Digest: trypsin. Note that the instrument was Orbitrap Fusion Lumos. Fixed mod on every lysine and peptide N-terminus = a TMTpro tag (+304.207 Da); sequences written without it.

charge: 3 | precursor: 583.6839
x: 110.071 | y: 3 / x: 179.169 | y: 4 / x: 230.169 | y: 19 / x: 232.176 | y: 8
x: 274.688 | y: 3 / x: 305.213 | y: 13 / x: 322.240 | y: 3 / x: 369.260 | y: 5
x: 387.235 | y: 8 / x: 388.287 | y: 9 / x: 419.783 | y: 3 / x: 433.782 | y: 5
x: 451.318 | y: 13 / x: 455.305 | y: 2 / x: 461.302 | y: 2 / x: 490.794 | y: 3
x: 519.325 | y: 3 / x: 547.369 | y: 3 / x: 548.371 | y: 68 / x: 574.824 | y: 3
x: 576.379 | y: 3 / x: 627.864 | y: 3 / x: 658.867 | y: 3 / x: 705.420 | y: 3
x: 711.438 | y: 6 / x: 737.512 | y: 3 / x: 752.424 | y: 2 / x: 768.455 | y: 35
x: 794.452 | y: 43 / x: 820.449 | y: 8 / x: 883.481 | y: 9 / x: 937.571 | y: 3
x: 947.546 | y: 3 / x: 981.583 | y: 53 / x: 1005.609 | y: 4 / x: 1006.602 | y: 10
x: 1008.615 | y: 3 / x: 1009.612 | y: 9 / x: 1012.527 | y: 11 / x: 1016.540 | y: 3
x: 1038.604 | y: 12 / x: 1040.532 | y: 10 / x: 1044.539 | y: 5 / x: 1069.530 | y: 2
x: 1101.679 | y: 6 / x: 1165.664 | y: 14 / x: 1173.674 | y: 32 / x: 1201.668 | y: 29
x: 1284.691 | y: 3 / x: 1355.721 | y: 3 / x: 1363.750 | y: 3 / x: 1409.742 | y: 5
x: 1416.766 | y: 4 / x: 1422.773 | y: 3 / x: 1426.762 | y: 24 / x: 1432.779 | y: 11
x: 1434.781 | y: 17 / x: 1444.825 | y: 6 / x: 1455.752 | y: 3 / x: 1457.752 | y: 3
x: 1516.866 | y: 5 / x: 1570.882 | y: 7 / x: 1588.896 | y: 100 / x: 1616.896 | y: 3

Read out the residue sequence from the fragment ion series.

The neutral mass of the precursor (m/z 583.6839, 3+) is 1748.030 Da.

y series, read from the C-terminus, beginning at water plus a proton (19.018):
y1 451.318: +432.300 = K(+304.21)
y2 548.371: +97.053 = P
y3 711.438: +163.067 = Y
y4 768.455: +57.017 = G
y5 883.481: +115.026 = a gap consistent with D
y6 1012.527: +129.046 = E
Remainder from the last y ion to MH+: 736.51 = K(+304.21) with the terminal +304.21

b series, N-terminal residue first, counted from a proton (1.007):
b1 737.512: +736.505 = K(+304.21) with the terminal +304.21
b3 981.583: +244.071 = a gap consistent with D + E, or M(+15.99) + P
b4 1038.604: +57.021 = G
b5 1201.668: +163.064 = Y
Going from the last b ion to the whole peptide (MH+ minus water): 529.36 = a gap consistent with K(+304.21) + P

These singly charged ions give only part of the sequence: KE<115.026>GYPK.

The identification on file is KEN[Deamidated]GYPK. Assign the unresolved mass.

115.026 = N[Deamidated] (calculated 115.027)
The peptide's calculated mass is 1748.029 Da.

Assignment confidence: almost certain
Marked peaks:
y1 451.318
y2 548.371
y2^2+ 274.688
y3 711.438
y4 768.455
y5 883.481
y6 1012.527
b1 737.512
b1^2+ 369.260
b2^2+ 433.782
b3 981.583
b4 1038.604
b5 1201.668
a5 1173.674
tag ion 305.213